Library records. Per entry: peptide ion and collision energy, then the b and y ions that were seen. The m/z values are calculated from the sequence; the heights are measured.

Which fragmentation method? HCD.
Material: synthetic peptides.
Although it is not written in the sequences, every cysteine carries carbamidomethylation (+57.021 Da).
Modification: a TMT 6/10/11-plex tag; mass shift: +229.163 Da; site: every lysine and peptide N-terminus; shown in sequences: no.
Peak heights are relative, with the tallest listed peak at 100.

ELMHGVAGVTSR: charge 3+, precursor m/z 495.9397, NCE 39
175.12	28	y1
262.15	2	y2
359.21	22	b1
363.20	7	y3
370.70	49	b4²⁺
399.21	60	b5²⁺
442.24	6	y9²⁺
448.75	5	b6²⁺
462.27	3	y4
472.30	58	b2
484.27	5	b7²⁺
512.78	4	b8²⁺
519.29	25	y5
590.33	53	y6
603.34	100	b3
656.35	2	b11²⁺
689.39	15	y7
740.40	2	b4
746.42	42	y8
797.42	4	b5

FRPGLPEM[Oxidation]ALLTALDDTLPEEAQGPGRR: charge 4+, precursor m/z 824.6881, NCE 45
175.12	82	y1
243.15	4	y4²⁺
267.17	5	b2²⁺
271.66	8	y5²⁺
331.22	5	y2
335.69	4	y6²⁺
344.21	12	b4²⁺
371.21	35	y7²⁺
377.24	14	b1
400.75	11	b5²⁺
435.73	24	y8²⁺
449.28	14	b6²⁺
485.29	9	y4
513.80	100	b7²⁺
533.34	19	b2
542.32	24	y5
548.78	72	y10²⁺
587.32	57	b8²⁺
605.32	16	y11²⁺
622.84	65	b9²⁺
655.84	69	y12²⁺
670.37	47	y6
679.38	65	b10²⁺
687.41	7	b4
713.36	38	y13²⁺
735.92	22	b11²⁺
741.41	16	y7
770.87	7	y14²⁺
786.44	12	b12²⁺
800.50	23	b5
821.96	5	b13²⁺
827.41	11	y15²⁺
862.93	9	y16²⁺
870.45	14	y8
913.46	12	y17²⁺
970.00	4	y18²⁺
1026.59	27	b7
1096.55	41	y10
1173.63	3	b8
1209.63	4	y11
1244.67	5	b9
1310.68	4	y12

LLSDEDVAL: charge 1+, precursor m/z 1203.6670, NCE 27
343.25	19	b1
456.34	26	b2
543.37	13	b3
658.40	42	b4
787.44	21	b5
861.42	2	y8
902.47	100	b6
1001.54	84	b7
1072.57	67	b8

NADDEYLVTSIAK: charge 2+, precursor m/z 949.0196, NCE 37
344.21	46	b1
376.28	74	y1
415.25	21	b2
447.31	72	y2
530.28	64	b3
560.40	24	y3
645.30	100	b4
647.43	41	y4
748.48	65	y5
774.35	77	b5
847.55	38	y6
937.41	92	b6
960.63	20	y7
1050.49	80	b7
1123.69	14	y8
1149.56	42	b8
1250.61	12	b9
1252.73	14	y9
1337.64	7	b10
1367.76	10	y10
1450.73	2	b11
1482.79	5	y11
1521.76	5	b12
1553.83	4	y12

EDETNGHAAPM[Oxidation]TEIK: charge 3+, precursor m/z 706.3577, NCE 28
376.28	5	y1
474.24	2	b2
482.27	21	y6²⁺
489.36	4	y2
506.73	19	b7²⁺
517.79	4	y7²⁺
542.25	30	b8²⁺
577.77	36	b9²⁺
618.40	2	y3
699.81	1	b11²⁺
707.37	100	y11²⁺
719.45	5	y4
818.37	2	b5
866.49	1	y5
875.39	6	b6
963.54	17	y6
1012.45	3	b7
1034.58	3	y7
1083.49	3	b8
1105.61	1	y8
1154.53	7	b9

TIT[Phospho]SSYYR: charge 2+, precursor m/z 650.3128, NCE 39
175.12	100	y1
331.22	49	b1
338.18	16	y2
444.30	20	b2
501.25	10	y3
588.28	10	y4
675.31	31	y5

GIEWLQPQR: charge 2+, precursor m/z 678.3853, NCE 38
175.12	100	y1
287.19	51	b1
303.18	4	y2
400.23	59	y3
400.28	32	b2
528.29	16	y4
529.32	99	b3
641.37	16	y5
715.40	88	b4
827.45	39	y6
828.48	70	b5
956.54	65	b6
1069.58	7	y8

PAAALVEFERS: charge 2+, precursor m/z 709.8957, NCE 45
106.05	2	y1
262.15	36	y2
391.19	8	y3
398.26	39	b2
469.30	57	b3
538.26	28	y4
540.33	100	b4
653.42	79	b5
657.37	2	b10²⁺
667.30	5	y5
752.49	24	b6
766.37	4	y6
879.46	5	y7
881.53	21	b7
950.49	4	y8
1021.53	5	y9
1028.60	2	b8
1092.57	5	y10
1157.64	4	b9

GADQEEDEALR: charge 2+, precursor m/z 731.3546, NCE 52
175.12	100	y1
287.19	25	b1
288.20	9	y2
358.23	17	b2
359.24	19	y3
366.68	1	y6²⁺
473.26	58	b3
488.28	19	y4
601.31	16	b4
603.31	3	y5
730.36	8	b5
732.35	2	y6
859.40	3	b6
974.43	8	b7

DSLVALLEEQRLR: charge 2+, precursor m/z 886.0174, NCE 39
175.12	66	y1
288.20	22	y2
345.20	91	b1
432.23	100	b2
444.30	5	y3
545.31	91	b3
572.36	15	y4
644.38	76	b4
701.41	13	y5
713.92	15	y12²⁺
715.42	92	b5
742.42	18	b11²⁺
828.50	51	b6
941.59	14	b7
943.53	9	y7
1070.63	20	b8
1426.84	7	y12

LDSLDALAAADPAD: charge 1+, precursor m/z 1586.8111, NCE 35
302.13	6	y3
343.25	11	b1
458.28	39	b2
545.31	20	b3
658.40	13	b4
773.42	100	b5
844.46	63	b6
957.55	37	b7
1028.58	27	b8
1099.62	10	b9
1170.66	3	b10
1285.68	9	b11